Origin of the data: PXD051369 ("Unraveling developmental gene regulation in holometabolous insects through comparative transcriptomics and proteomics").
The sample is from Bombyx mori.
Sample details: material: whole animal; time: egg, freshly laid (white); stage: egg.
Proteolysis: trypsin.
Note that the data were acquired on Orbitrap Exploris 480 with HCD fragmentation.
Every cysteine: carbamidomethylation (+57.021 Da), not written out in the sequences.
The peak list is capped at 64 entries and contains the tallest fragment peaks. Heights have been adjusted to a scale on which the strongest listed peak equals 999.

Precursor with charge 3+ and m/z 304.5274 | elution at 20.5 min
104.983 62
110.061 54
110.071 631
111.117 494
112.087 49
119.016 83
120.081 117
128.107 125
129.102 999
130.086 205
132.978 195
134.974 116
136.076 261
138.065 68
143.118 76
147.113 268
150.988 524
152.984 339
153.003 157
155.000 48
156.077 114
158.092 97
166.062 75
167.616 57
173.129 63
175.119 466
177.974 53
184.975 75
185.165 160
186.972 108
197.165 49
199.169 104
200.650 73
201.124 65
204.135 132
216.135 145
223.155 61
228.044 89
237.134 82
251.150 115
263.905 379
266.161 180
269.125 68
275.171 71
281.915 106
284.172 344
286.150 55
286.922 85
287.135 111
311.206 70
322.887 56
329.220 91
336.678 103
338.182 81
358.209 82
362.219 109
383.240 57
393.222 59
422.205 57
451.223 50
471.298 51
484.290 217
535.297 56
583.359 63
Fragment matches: 147.11: y1, 284.17: y2, 383.24: y3, 484.29: y4, 583.36: y5, 216.14: b2, 329.22: b3, 129.10: y1-H2O, 130.09: y1-NH3, 266.16: y2-H2O, 311.21: b3-H2O, 338.18: internal-TVH, 110.07: Imm-H
Potential peptides:
* SKLVTVHK 0.99
Mods: none | Calculated mass: 910.5600 Da | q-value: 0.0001 | Order not fixed by the main ion series: S1-K2